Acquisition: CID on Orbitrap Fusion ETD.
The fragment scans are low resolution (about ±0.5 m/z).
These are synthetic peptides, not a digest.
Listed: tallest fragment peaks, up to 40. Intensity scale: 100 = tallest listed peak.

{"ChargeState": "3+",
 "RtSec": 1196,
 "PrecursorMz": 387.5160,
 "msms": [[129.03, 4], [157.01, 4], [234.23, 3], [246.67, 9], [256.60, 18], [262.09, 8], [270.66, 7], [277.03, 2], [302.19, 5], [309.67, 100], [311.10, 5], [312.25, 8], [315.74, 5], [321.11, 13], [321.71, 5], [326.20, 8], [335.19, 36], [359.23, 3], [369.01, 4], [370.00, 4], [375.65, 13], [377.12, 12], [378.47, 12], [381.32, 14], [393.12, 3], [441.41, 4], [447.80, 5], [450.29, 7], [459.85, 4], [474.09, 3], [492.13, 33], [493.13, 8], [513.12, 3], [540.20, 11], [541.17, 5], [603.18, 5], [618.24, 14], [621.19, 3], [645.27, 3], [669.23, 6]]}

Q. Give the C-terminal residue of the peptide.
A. It is arginine (R).

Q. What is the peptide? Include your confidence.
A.
  HGVVFEDDSR [0.99]

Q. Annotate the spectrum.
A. {"y2 +SR": 262.09, "y3 +D": 377.12, "y4 +D": 492.13, "y4 2+": 246.67, "y5 +E": 621.19, "y5 2+": 311.10, "b4": 393.12, "b5 +F": 540.20, "b5 2+": 270.66, "b6 +E": 669.23, "b6 2+": 335.19, "b8 2+ +DD": 450.29, "y1-H2O": 157.01, "y4-H2O": 474.09, "y5-H2O": 603.18, "y6-H2O 2+": 375.65, "y4 13C": 493.13, "b5 13C": 541.17}

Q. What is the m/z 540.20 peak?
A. m/z 540.20: b5, the first 5 residues (HGVVF), charge 1+.